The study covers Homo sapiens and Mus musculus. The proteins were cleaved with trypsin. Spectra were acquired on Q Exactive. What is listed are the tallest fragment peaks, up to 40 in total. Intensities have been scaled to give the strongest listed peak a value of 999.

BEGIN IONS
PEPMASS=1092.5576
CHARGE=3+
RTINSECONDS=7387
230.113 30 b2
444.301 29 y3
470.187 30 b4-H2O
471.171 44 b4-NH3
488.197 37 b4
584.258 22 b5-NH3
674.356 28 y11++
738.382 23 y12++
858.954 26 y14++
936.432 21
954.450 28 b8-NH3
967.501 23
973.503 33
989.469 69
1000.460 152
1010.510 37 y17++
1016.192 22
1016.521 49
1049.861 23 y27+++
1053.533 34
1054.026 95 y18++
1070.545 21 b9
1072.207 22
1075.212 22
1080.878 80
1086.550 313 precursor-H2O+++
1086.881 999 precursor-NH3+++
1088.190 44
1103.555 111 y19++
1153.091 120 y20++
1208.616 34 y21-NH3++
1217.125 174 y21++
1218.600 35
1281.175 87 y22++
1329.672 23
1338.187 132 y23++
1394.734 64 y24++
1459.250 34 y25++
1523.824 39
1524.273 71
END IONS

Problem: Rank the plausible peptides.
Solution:
1) QTEELNKQVVSSSEQLQSCQTEIIELRR, probability 0.99